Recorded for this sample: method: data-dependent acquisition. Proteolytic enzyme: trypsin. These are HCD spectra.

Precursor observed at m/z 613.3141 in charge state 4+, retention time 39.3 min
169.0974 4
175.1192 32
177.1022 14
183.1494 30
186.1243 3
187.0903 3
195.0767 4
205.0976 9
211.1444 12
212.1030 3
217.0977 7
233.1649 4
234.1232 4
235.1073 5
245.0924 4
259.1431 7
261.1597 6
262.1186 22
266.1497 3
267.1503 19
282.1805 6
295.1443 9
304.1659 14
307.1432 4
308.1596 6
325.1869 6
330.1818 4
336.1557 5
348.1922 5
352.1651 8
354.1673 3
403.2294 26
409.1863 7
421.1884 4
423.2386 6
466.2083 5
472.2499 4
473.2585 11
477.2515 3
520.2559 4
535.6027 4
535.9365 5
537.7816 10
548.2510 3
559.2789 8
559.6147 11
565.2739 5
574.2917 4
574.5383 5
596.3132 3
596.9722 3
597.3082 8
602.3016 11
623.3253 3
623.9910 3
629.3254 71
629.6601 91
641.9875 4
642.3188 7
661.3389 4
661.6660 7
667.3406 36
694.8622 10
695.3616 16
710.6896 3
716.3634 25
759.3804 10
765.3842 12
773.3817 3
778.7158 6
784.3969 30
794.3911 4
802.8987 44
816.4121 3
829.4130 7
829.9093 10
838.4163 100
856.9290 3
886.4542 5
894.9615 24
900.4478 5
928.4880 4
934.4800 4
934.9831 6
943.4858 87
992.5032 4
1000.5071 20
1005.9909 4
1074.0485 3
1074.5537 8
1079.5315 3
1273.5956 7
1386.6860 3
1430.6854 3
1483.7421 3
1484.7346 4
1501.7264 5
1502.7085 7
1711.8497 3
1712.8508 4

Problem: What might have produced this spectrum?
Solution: VGFFNPIASEK(cam)EEGTRLDLDR, very likely, 85%

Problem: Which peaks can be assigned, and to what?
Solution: 175.1192: y1, 403.2294: y3, 473.2585: y8(2+), 1074.5537: y9, 537.7816: y9(2+), 602.3016: y10(2+), 694.8622: y11(2+), 759.3804: y12(2+), 802.8987: y13(2+), 535.6027: y13(3+), 838.4163: y14(2+), 559.2789: y14(3+), 894.9615: y15(2+), 596.9722: y15(3+), 943.4858: y16(2+), 629.3254: y16(3+), 1000.5071: y17(2+), 667.3406: y17(3+), 1074.0485: y18(2+), 716.3634: y18(3+), 765.3842: y19(3+), 574.2917: y19(4+), 784.3969: y20(3+), 304.1659: b3, 565.2739: b5, 928.4880: y8-NH3, 794.3911: y13-NH3(2+), 829.9093: y14-NH3(2+), 886.4542: y15-NH3(2+), 934.4800: y16-H2O(2+), 934.9831: y16-NH3(2+), 548.2510: b5-NH3, 177.1022: internal GF-CO, 183.1494: internal PI-CO, 205.0976: internal GF, 211.1444: internal PI, 212.1030: internal NP, 234.1232: internal FN-CO, 262.1186: internal FN, 267.1503: internal FF-CO, 282.1805: internal PIA, 295.1443: internal FF, 325.1869: internal NPI, 352.1651: internal GFF, 409.1863: internal FFN, 466.2083: internal GFFN, 535.9365: y13(3+)+i, 559.6147: y14(3+)+i, 574.5383: y19(4+)+i, 629.6601: y16(3+)+i, 695.3616: y11(2+)+i